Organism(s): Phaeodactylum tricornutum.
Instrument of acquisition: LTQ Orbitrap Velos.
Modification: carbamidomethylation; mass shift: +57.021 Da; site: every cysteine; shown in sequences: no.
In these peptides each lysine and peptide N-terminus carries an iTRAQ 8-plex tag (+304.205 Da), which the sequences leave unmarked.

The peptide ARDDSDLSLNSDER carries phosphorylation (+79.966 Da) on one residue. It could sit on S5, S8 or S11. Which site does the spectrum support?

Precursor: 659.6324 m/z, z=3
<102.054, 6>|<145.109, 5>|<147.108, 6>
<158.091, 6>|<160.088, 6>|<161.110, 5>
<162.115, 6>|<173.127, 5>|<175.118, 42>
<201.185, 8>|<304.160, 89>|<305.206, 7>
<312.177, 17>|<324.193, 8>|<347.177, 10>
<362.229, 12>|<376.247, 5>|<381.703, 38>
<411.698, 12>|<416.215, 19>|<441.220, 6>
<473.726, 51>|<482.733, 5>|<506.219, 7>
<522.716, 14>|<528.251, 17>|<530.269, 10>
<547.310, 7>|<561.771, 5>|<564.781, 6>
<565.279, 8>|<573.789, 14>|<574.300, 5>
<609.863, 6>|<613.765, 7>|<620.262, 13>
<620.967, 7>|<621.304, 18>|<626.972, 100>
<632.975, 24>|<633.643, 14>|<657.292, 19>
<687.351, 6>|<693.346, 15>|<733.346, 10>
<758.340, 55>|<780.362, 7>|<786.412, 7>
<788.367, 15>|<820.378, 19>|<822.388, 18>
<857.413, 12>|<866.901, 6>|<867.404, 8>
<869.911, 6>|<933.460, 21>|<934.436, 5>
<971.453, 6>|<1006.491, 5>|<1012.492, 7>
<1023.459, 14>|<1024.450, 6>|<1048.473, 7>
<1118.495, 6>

Site: S5. Peptide: ARDDS[+79.9663]DLSLNSDER. Localization to S5 is in line with b6++ at 522.716, y7 at 820.378 and y8 at 933.460; localization to S8 is not. What is seen for b6++ at 522.716, y7 at 820.378 and y8 at 933.460 fits S5 and does not fit S11.

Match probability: 0.99
Ion assignments: 175.118 y1 | 304.160 y2 | 506.219 y4 | 620.262 y5 | 733.346 y6 | 820.378 y7 | 933.460 y8 | 376.247 b1 | 324.193 b3++ | 381.703 b4++ | 522.716 b6++ | 158.091 y1-NH3 | 416.215 b5-H3PO4++ | 473.726 b6-H3PO4++ | 530.269 b7-H3PO4++ | 573.789 b8-H3PO4++ | 613.765 b8-H2O++ | 687.351 b10-H3PO4++ | 626.972 prec-H3PO4+++ | 102.054 immonium E | 574.300 b8-H3PO4++ isotope